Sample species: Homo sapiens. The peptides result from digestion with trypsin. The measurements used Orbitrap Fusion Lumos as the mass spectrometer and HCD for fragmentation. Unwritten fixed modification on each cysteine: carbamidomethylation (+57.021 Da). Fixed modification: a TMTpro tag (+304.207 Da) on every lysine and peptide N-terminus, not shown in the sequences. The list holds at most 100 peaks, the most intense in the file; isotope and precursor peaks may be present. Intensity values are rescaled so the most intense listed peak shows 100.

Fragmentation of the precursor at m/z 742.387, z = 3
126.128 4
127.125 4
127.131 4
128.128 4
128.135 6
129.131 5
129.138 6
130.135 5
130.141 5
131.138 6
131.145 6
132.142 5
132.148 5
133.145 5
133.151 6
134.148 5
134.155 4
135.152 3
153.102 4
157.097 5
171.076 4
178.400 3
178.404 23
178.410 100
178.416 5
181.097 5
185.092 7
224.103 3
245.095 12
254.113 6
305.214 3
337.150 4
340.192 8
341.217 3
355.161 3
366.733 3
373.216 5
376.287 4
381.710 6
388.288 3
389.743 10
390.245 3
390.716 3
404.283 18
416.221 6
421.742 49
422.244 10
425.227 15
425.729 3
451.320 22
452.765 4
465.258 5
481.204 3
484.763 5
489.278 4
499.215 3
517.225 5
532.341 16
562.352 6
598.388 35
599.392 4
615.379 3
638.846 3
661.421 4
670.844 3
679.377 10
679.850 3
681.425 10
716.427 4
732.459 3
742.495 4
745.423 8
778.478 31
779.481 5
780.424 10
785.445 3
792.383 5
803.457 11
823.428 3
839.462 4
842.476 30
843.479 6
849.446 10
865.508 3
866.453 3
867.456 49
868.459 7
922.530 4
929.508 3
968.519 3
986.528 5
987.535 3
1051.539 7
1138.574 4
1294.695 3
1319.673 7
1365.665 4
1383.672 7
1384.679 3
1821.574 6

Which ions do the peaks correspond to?
867.456: b5+, 421.742: y4++, 598.388: y2+, 778.478: y4-CH4SO+, 842.476: y4+, 451.320: y1+, 404.283: b1+, 532.341: b2+, 245.095: internal-PM[Oxidation], 803.457: b5-CH4SO+, 849.446: b5-H2O+, 389.743: y4-CH4SO++, 681.425: y3-CH4SO+, 679.377: b3+, 422.244: y4++ 13C, 780.424: b4+, 745.423: y3+, 868.459: b5+ 13C, 1319.673: b11-CH4SO+, 1051.539: b7+, 185.092: internal-SP, 1383.672: b11+, 133.151: tag reporter, 843.479: y4+ 13C, 131.138: tag reporter, 131.145: tag reporter, 129.138: tag reporter, 128.135: tag reporter, 132.148: tag reporter, 133.145: tag reporter, 130.135: tag reporter, 779.481: y4-CH4SO+ 13C, 465.258: y5++, 986.528: y6+, 484.763: y6-H2O++, 134.148: tag reporter, 129.131: tag reporter, 157.097: internal-SP-CO, 373.216: y3++, 130.141: tag reporter, 517.225: internal-PSSTGS, 132.142: tag reporter, 839.462: a5+, 1138.574: b8+, 134.155: tag reporter, 922.530: y6-CH4SO+, 127.131: tag reporter, 376.287: a1+, 716.427: b4-CH4SO+, 128.128: tag reporter, 127.125: tag reporter, 599.392: y2+ 13C, 126.128: tag reporter, 1365.665: b11-H2O+, 305.214: intact tag, 679.850: y10++, 1384.679: b11+ 13C, 615.379: b3-CH4SO+, 670.844: y10-H2O++, 865.508: y5-CH4SO+, 987.535: y6+ 13C, 1294.695: y10-CH4SO+, 929.508: y5+, 135.152: tag reporter, 968.519: y6-H2O+, 341.217: y3-CH4SO++, 390.245: y4-CH4SO++ 13C

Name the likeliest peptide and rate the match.
VQM[Oxidation]TSPSSTGSPM[Oxidation]FK
Est. probability: 0.99

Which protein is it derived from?
Nuclear pore complex protein Nup153 (NUP153, P49790), residues 512 to 526.

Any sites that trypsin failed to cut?
None.